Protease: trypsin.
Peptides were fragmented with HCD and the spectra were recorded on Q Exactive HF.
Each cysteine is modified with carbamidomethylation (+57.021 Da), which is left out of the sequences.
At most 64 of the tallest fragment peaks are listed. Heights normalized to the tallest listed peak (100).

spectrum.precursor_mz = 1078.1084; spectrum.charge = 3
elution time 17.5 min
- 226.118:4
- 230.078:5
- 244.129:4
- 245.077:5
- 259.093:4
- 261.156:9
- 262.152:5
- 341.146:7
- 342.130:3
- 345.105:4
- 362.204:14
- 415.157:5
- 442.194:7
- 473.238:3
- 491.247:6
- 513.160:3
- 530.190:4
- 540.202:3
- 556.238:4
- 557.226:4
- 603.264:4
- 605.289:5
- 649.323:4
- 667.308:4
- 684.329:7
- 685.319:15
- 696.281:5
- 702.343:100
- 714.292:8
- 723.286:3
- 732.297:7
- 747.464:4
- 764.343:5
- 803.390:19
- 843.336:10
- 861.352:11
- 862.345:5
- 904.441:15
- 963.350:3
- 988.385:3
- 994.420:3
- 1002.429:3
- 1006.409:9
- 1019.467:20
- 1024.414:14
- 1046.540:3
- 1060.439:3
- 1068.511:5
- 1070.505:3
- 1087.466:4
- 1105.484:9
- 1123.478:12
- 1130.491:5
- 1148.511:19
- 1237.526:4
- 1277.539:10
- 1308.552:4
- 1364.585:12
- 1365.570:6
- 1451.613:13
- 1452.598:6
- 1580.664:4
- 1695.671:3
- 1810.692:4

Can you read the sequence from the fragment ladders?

Precursor m/z = 1078.1084, charge = 3+, neutral mass = 3231.303 Da.

From the C-terminus, the y series, with water plus one proton (19.018) as its origin:
y2 261.156: +242.138 = a gap that fits E + L/I, or K + N (order open)
y3 362.204: +101.048 = T
y4 491.247: +129.043 = E
y5 605.289: +114.042 = N
y6 702.343: +97.054 = P
y7 803.390: +101.047 = T
y8 904.441: +101.051 = T
y9 1019.467: +115.026 = D
y10 1148.511: +129.044 = E
y11 1277.539: +129.028 = E
y12 1364.585: +87.046 = S
y13 1451.613: +87.028 = S
y14 1580.664: +129.051 = E
y15 1695.671: +115.007 = D
y16 1810.692: +115.021 = D
End of the y ladder to MH+: 1421.62 = unidentified residues

For the b series, read from the N-terminus and start from a proton (1.007):
b? 603.264: +602.257 = unidentified residues
b? 732.297: +129.033 = E
b? 861.352: +129.055 = E
b? 1024.414: +163.062 = Y
b? 1123.478: +99.064 = V
b? 1237.526: +114.048 = N
b? 1308.552: +71.026 = A

Across the two ladders, b 1308.552 to the complement of y 1810.692: 114.07 = N

Result: [602.257]EEYVNANDDESSEEDTTPNET[242.138], incomplete where a mass is shown.

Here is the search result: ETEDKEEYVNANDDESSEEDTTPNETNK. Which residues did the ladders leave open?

Gap 602.257 -> ETEDK (602.255)
Gap 242.138 -> NK (242.138)
Its calculated mass is 3231.297 Da, and the precursor gives 3231.303.

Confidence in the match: 0.99
Annotated peaks:
- 261.156: y(2)
- 362.204: y(3)
- 491.247: y(4)
- 605.289: y(5)
- 702.343: y(6)
- 803.390: y(7)
- 904.441: y(8)
- 1019.467: y(9)
- 1148.511: y(10)
- 1277.539: y(11)
- 1364.585: y(12)
- 1451.613: y(13)
- 1580.664: y(14)
- 1695.671: y(15)
- 1810.692: y(16)
- 603.264: b(5)
- 732.297: b(6)
- 861.352: b(7)
- 1024.414: b(8)
- 1123.478: b(9)
- 1237.526: b(10)
- 1308.552: b(11)
- 244.129: y(2)-NH3
- 473.238: y(4)-H2O
- 684.329: y(6)-H2O
- 685.319: y(6)-NH3
- 1002.429: y(9)-NH3
- 1130.491: y(10)-H2O
- 342.130: b(3)-H2O
- 714.292: b(6)-H2O
- 843.336: b(7)-H2O
- 1006.409: b(8)-H2O
- 1105.484: b(9)-H2O
- 230.078: int(ND)
- 245.077: int(ED)
- 259.093: int(EE)
- 341.146: int(PNE)
- 345.105: int(NDD)
- 415.157: int(NAND)
- 442.194: int(TPNE)
- 556.238: int(PNETN)